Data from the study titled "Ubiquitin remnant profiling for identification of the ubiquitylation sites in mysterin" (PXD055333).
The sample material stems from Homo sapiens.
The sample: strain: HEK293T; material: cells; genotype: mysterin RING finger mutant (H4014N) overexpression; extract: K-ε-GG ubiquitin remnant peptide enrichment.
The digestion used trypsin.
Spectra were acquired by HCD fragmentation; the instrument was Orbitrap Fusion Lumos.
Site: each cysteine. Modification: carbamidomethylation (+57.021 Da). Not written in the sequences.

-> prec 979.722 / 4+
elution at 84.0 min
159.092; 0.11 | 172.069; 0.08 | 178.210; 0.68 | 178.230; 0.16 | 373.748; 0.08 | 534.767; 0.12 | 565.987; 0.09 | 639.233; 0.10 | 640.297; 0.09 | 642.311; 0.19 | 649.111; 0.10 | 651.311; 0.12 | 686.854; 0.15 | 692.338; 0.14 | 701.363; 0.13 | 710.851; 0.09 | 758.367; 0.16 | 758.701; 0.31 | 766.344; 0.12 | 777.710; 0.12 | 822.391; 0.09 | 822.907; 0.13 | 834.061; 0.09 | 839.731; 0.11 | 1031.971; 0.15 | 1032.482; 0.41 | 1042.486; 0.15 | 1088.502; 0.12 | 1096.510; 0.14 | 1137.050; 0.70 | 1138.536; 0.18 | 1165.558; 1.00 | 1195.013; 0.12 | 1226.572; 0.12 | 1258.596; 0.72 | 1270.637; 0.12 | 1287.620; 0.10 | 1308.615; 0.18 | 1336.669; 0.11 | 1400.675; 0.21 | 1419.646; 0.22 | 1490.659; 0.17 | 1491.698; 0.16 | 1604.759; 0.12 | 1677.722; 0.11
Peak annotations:
1096.510,y10
1419.646,y13
1490.659,y14
1031.971,y19++
1088.502,y20++
1137.050,y21++
758.367,y21+++
1165.558,y22++
1258.596,y23++
1042.486,b8
651.311,b11++
1400.675,b12
822.391,b14++
692.338,y6-H2O
642.311,b11-H2O++
159.092,imm(W)
758.701,y21+++ iso1
Proposed sequence: IPCNDSK(+114.04)ITSAVWGPLGECIIAGHESGELNQYSAK
Match confidence: 0.90
Not ruled out: none
Mods: a diglycine remnant of ubiquitin on K7; Calculated mass: 3914.8567 Da; Explained intensity: 53%; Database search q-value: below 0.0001; Species: Homo sapiens; Precursor neutral mass: 3914.859 Da; Order not fixed by the main ion series: I1-I8, T9-A11, G17-I21, G23-E25, S26-K35